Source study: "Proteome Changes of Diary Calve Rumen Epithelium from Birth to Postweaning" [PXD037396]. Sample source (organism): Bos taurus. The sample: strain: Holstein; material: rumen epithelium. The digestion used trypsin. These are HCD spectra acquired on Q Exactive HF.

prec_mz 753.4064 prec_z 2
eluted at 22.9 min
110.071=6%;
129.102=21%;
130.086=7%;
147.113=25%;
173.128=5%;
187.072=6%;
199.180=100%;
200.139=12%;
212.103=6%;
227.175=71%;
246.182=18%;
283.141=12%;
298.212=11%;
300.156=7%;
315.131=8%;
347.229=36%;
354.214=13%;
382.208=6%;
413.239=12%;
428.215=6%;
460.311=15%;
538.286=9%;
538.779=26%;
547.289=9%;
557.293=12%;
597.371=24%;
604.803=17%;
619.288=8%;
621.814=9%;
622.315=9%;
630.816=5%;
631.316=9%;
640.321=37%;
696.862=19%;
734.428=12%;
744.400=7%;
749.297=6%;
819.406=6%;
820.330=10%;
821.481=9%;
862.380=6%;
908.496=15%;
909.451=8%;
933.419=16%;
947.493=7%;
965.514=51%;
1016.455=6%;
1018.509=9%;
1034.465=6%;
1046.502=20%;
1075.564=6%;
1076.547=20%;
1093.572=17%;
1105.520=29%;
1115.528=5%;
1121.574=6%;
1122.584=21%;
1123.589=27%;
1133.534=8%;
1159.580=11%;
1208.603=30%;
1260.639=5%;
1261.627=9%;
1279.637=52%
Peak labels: 147.113 y1 | 246.182 y2 | 347.229 y3 | 460.311 y4 | 597.371 y5 | 734.428 y6 | 908.496 y8 | 965.514 y9 | 1093.572 y10 | 547.289 y10++ | 1208.603 y11 | 604.803 y11++ | 1279.637 y12 | 640.321 y12++ | 696.862 y13++ | 227.175 b2 | 298.212 b3 | 413.239 b4 | 909.451 b9 | 1046.502 b10 | 1159.580 b11 | 1260.639 b12 | 630.816 b12++ | 129.102 y1-H2O | 130.086 y1-NH3 | 947.493 y9-H2O | 1075.564 y10-H2O | 1076.547 y10-NH3 | 538.286 y10-H2O++ | 538.779 y10-NH3++ | 1261.627 y12-H2O | 631.316 y12-H2O++ | 621.814 b12-H2O++ | 199.180 a2 | 1018.509 a10 | 744.400 prec-H2O++ | 187.072 internal-AD | 300.156 internal-LAD | 315.131 internal-ADQ | 428.215 internal-LADQ | 110.071 Imm-H | 622.315 b12-H2O++ 13C
ID: LLADQGSSHHITVK [99%]
Modifications: none
Theoretical neutral mass: 1504.7998 Da
Intensity explained: 77%
Cleavages seen: 12 of 13
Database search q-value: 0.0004
Protein's organism: Bos taurus
Precursor neutral mass: 1504.798 Da
Cleavage: one end was not made by the enzyme
Stretches of unproven order: none